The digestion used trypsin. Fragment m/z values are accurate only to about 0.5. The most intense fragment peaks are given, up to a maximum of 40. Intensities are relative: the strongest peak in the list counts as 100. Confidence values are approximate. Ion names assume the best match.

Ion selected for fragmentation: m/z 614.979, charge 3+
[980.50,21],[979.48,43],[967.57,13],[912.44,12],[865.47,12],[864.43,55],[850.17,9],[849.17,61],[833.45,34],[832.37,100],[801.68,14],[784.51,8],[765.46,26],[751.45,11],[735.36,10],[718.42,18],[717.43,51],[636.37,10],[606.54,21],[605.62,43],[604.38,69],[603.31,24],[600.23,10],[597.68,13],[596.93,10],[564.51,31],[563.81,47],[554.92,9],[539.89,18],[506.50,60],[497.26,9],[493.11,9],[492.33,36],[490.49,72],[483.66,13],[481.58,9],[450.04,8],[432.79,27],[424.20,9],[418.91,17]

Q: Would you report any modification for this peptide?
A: No reportable modification.

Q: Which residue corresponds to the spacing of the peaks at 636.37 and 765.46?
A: Spacing 129.09 -> glutamate (E), residue mass 129.04.

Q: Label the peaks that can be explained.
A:
604.38  y5
717.43  y6
832.37  y7
979.48  y8
490.49  y8^2
539.89  y9^2
801.68  y14^2
636.37  b6
765.46  b7
864.43  b8
432.79  b8^2
506.50  b9^2
563.81  b10^2
784.51  b14^2
849.17  b15^2
497.26  b9-18^2
554.92  b10-18^2
718.42  y6 isotope
833.45  y7 isotope
980.50  y8 isotope

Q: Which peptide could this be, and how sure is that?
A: LQSHGIEVFDLNDVEK
How sure: 99%

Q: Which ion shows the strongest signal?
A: m/z 832.37 = y7; the last 7 residues (DLNDVEK), charge 1+.

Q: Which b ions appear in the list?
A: b6, b7, b8, b9, b10, b14 and b15.